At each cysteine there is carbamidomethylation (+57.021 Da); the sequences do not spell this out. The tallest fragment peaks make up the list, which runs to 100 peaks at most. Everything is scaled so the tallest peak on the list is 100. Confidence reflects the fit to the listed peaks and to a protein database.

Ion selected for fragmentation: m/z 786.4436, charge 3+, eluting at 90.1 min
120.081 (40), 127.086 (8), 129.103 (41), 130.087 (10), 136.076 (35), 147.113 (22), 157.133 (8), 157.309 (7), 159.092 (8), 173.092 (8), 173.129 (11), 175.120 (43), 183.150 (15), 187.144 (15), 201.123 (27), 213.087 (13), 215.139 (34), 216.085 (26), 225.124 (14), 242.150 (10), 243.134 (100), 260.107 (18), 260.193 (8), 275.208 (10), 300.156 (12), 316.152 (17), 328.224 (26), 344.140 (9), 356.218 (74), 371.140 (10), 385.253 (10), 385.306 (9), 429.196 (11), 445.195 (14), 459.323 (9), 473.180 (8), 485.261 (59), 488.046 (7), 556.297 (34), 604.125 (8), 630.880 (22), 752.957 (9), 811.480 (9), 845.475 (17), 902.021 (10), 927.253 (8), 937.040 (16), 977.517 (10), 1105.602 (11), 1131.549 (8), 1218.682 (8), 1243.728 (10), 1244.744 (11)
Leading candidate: [Formyl]-TLIEAIDAIEPPVRPSNKPLR, very low, 20%; else [Formyl]-TLLEAIDAIEPPVRPSNKPLR, very low, 20%
The I/L forms fit the peaks equally well.
Fragment matches (top candidate):
y1 175.12
a2 215.14
b2-18 225.12
b2 243.13
internal AID 300.16
a3 328.22
b3 356.22
y3 385.25
internal EAID 429.20
b4 485.26
b5 556.30
y11^2+ 630.88
y7 811.48
y17^2+ 937.04
y11-17 1243.73

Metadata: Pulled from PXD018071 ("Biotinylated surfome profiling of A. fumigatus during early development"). Derived from Aspergillus fumigatus CEA10. Sample details: strain: CEA10; extract: SDS buffer extract. The digesting enzyme was trypsin. Instrument = Q Exactive HF.